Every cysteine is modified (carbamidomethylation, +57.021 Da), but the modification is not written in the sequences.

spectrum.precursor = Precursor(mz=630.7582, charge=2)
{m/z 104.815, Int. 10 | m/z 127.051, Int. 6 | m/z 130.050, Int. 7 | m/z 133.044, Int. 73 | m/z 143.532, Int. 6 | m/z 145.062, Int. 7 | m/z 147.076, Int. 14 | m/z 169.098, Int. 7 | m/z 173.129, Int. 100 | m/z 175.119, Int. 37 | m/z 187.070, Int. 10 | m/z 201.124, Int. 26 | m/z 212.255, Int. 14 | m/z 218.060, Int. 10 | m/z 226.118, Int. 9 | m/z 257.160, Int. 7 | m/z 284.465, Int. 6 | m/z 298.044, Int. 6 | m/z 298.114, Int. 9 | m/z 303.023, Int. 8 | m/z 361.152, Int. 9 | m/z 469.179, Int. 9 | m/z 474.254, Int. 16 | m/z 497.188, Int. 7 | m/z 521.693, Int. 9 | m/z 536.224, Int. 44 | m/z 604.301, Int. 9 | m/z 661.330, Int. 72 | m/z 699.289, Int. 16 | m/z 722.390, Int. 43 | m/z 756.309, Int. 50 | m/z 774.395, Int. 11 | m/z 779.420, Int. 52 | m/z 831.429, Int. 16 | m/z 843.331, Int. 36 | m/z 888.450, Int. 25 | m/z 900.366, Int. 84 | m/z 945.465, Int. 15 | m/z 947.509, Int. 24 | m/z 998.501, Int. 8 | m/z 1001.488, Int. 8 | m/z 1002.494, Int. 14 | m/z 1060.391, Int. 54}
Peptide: SLCGSGYGCGSR, probability 99%
PTMs: only the fixed ones | Formula: C48H77N17O19S2 | Theoretical neutral mass: 1259.5023 Da | Error: -0.4 ppm | Matched intensity: 56% | Bonds covered: 7 of 11
Interpreted peaks: 127.051 -> int GS-H2O; 133.044 -> imm. C(cam); 145.062 -> int GS; 173.129 -> a_2; 175.119 -> y_1; 201.124 -> b_2; 218.060 -> int CG; 361.152 -> b_3; 521.693 -> y_10-H2O++; 536.224 -> y_5; 699.289 -> y_6; 756.309 -> y_7; 843.331 -> y_8; 900.366 -> y_9; 1060.391 -> y_10

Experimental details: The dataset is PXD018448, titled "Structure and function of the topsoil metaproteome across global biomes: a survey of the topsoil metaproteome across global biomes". Experimental condition: organism: soil microbial community; material: topsoil (0-10 cm, composite); extract: SDS boiling extraction, in-gel tryptic digest. The peptides result from digestion with trypsin. The mass spectrometer used was Q Exactive, with HCD as the fragmentation method.